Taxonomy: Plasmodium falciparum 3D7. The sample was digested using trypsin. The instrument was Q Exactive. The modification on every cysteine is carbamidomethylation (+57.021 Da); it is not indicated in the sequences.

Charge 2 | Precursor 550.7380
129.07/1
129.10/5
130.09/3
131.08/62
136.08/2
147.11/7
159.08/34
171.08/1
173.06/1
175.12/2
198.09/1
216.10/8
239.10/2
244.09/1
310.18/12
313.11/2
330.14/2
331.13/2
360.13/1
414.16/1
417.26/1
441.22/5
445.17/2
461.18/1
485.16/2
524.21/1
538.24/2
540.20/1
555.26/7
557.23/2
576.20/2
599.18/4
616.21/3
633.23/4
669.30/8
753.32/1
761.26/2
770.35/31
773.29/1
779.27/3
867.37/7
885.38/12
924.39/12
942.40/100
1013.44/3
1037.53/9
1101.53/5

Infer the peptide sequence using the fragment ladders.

The 2+ precursor at m/z 550.7380 corresponds to a neutral mass of 1099.461 Da.

For the y series, read from the C-terminus and start from water plus a proton (19.018):
y1 147.11: +128.09 = K
y2 310.18: +163.07 = Y
y3 441.22: +131.04 = M
y4 555.26: +114.04 = N
y5 669.30: +114.04 = N
y6 770.35: +101.05 = T
y7 885.38: +115.03 = D
y8 942.40: +57.02 = G
y9 1013.44: +71.04 = A
Step from the last y ion to MH+: 87.03 = S

b series, N-terminal residue first, counted from a proton (1.007):
b2 159.08: +158.07 = a gap, perhaps A + S, or G + T
b3 216.10: +57.02 = G
b4 331.13: +115.03 = D

The matching sequence is SAGDTNNMYK, which has a calculated mass of 1099.460 Da.

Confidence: 99%
Identified fragments:
147.11: y1
310.18: y2
441.22: y3
555.26: y4
669.30: y5
770.35: y6
885.38: y7
942.40: y8
1013.44: y9
159.08: b2
216.10: b3
331.13: b4
129.10: y1-H2O
130.09: y1-NH3
538.24: y4-NH3
867.37: y7-H2O
924.39: y8-H2O
198.09: b3-H2O
313.11: b4-H2O
414.16: b5-H2O
773.29: b8-H2O
131.08: a2
129.07: internal AG
173.06: internal GD
244.09: internal AGD
330.14: internal TNN
360.13: internal NNM
445.17: internal DTNN
461.18: internal TNNM
136.08: imm Y